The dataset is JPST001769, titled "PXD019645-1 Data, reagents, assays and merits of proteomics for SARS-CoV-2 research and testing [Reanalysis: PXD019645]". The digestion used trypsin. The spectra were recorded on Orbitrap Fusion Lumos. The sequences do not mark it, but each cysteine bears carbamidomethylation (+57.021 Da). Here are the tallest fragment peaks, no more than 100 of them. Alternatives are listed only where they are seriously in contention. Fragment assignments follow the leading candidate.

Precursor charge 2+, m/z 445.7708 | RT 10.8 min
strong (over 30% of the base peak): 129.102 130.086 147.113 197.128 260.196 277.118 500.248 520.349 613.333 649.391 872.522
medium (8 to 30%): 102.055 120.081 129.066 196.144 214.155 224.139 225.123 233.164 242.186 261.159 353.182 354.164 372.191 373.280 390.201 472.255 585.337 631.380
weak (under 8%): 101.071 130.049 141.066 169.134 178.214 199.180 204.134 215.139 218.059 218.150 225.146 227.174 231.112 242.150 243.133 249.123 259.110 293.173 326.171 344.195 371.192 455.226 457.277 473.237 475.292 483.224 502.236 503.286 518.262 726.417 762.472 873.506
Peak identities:
147.113  y1 +K
260.196  y2 +I
373.280  y3 +I
520.349  y4 +F
649.391  y5 +E
762.472  y6 +I
242.150  b2 +QI
371.192  b3 +E
518.262  b4 +F
129.102  y1-H2O
130.086  y1-NH3
242.186  y2-H2O
631.380  y5-H2O
224.139  b2-H2O
225.123  b2-NH3
353.182  b3-H2O
354.164  b3-NH3
500.248  b4-H2O
613.333  b5-H2O
726.417  b6-H2O
101.071  a1
214.155  a2
199.180  II-CO internal
215.139  IE-CO internal
227.174  II internal
233.164  FI-CO internal
243.133  IE internal
249.123  EF-CO internal
259.110  EF-H2O internal
261.159  FI internal
277.118  EF internal
372.191  IEF-H2O internal
390.201  IEF internal
503.286  IEFI internal
102.055  imm E
120.081  imm F
First choice: QIEFIIK, probability 99%
Modifications: none | Elemental formula: C43H71N9O11 | Theoretical neutral mass: 889.5273 Da | Precursor mass error: -0.3 ppm | Cleavages seen: 6 of 6 | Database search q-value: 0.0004 | Residues whose order the peaks leave open: none